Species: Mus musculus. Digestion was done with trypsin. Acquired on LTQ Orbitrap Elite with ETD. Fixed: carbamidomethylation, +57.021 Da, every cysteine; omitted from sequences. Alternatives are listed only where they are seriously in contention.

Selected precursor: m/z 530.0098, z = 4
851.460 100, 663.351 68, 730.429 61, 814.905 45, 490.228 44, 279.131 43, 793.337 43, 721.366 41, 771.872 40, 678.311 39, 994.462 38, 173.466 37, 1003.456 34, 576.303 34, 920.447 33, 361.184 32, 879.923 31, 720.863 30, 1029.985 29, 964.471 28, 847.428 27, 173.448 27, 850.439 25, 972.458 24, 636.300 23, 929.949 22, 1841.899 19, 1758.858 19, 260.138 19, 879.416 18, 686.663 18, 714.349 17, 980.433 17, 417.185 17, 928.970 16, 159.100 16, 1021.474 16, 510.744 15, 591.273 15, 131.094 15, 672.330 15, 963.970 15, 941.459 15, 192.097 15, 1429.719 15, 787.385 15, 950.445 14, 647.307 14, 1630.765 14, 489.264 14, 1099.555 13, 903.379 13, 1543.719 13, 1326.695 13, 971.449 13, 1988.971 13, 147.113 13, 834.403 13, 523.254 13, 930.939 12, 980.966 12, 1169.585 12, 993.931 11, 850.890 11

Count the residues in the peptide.
The peptide is 20 residues long.

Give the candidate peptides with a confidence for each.
SSSLPSDRGPPARDSTETEK
Assignment confidence: high, 99%

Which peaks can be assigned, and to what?
147.113: y1, 131.094: z1, 260.138: z2, 361.184: z3, 490.228: z4, 591.273: z5, 678.311: z6, 793.337: z7, 510.744: z9^2, 636.300: z12^2, 714.349: z13^2, 771.872: z14^2, 920.447: z17^2, 963.970: z18^2, 192.097: c2, 279.131: c3, 489.264: c5, 576.303: c6, 847.428: c8, 1169.585: c12, 663.351: c13^2, 720.863: c14^2, 814.905: c16^2, 879.416: c17^2, 929.949: c18^2, 994.462: c19^2, 950.445: z8+1, 1021.474: z9+1, 1630.765: z15+1, 721.366: c14^2+i, 879.923: c17^2+i, 964.471: z18^2+i

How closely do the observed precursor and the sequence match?
Expected m/z 530.0081; deviation +3.2 ppm.

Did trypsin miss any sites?
2 altogether: after R8 and R13.

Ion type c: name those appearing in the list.
c2, c3, c5, c6, c8, c12, c13, c14, c16, c17, c18 and c19.